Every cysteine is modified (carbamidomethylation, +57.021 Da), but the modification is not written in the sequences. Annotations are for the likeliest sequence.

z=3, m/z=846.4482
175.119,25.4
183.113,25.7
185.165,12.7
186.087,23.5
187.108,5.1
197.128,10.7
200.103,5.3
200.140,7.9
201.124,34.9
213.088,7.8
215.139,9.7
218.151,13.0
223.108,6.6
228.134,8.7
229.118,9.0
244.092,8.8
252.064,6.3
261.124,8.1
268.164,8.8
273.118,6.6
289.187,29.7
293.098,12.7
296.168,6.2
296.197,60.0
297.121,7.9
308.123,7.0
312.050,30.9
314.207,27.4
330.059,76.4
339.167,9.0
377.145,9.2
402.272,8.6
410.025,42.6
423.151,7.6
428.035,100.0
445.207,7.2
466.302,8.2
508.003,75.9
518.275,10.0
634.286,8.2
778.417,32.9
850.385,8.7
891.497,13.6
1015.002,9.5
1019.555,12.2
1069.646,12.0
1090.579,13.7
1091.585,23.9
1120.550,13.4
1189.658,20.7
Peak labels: {"b3-H2O": 296.197, "b2": 201.124, "y7": 778.417, "y3": 289.187, "b3": 314.207, "b2-H2O": 183.113, "y11": 1189.658, "y10": 1090.579, "y8": 891.497, "y2": 218.151, "y9": 1019.555, "DNF internal": 377.145, "y4": 402.272, "y2-H2O": 200.140, "SGYD internal": 423.151, "SGY internal": 308.123}
Ranking:
- VTLVSSGYDLGQQVAQIDNFIAAK [0.90]
PTMs: none; Calculated mass: 2536.3173 Da; Matched intensity: 34%; Bond coverage: 10 of 23; Measured neutral mass: 2536.323 Da; Residues the ladder does not order: V1-T2, V4-Q13, D18-F20, A23-K24

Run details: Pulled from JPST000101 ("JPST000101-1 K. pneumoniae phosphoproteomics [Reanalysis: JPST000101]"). The sample analysed here came from Klebsiella pneumoniae. Experimental condition: extract: phosphopeptide enrichment. Digestion was done with trypsin. The peptides were measured on TripleTOF 5600.